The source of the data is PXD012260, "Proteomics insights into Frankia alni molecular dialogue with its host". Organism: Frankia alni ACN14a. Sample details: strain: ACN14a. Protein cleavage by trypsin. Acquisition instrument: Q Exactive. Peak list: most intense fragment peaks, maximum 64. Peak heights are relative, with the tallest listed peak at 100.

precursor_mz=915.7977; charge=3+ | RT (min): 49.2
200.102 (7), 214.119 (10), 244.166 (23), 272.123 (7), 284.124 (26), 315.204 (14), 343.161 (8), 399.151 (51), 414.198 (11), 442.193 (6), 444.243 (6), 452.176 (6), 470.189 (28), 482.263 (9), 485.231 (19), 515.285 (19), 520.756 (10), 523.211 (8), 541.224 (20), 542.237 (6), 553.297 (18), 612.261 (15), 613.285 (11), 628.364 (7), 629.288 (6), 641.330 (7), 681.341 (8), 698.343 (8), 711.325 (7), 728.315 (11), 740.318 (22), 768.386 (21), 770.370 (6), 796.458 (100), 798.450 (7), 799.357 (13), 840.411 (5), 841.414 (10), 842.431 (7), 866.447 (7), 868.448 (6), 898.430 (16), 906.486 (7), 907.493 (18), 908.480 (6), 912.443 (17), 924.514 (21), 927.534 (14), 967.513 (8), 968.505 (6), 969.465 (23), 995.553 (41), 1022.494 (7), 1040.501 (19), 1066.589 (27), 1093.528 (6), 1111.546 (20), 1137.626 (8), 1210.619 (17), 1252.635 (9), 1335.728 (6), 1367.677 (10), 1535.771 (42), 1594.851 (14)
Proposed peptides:
- AAAEAAQDALGAAVPADDAAAQPAIAEAPK [99%]
Chemical formula: C117H189N33O43
Calculated mass: 2744.3617 Da
Backbone bonds with an ion: 22 of 29
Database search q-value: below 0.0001
Protein match: DNA-binding protein (Partial match) (FRAAL0956, Q0RS43)
Organism: Frankia alni
Residues the ladder does not order: Q7-D8, P15-A16, P23-A24, P29-K30
Assigned peaks:
200.102 7 int AQ
214.119 10 b3
244.166 23 y2
272.123 7 int AAE
284.124 26 int PAD
315.204 14 y3
343.161 8 b4
399.151 51 int PADD
414.198 11 b5
442.193 6 none
444.243 6 y4
452.176 6 none
470.189 28 int PADDA
482.263 9 int PAIAE
485.231 19 b6
515.285 19 y5
520.756 10 none
523.211 8 none
541.224 20 int PADDAA
542.237 6 none
553.297 18 int PAIAEA
612.261 15 none
613.285 11 none
628.364 7 y6
629.288 6 none
641.330 7 none
681.341 8 none
698.343 8 none
711.325 7 none
728.315 11 b8
740.318 22 none
768.386 21 y16²⁺
770.370 6 none
796.458 100 y8
798.450 7 none
799.357 13 b9
840.411 5 none
841.414 10 none
842.431 7 none
866.447 7 none
868.448 6 none
898.430 16 none
906.486 7 none
907.493 18 y9-NH3
908.480 6 none
912.443 17 b10
924.514 21 y9
927.534 14 none
967.513 8 none
968.505 6 none
969.465 23 b11
995.553 41 y10
1022.494 7 b12-H2O
1040.501 19 b12
1066.589 27 y11
1093.528 6 b13-H2O
1111.546 20 b13
1137.626 8 y12
1210.619 17 b14
1252.635 9 none
1335.728 6 none
1367.677 10 y14
1535.771 42 y16
1594.851 14 none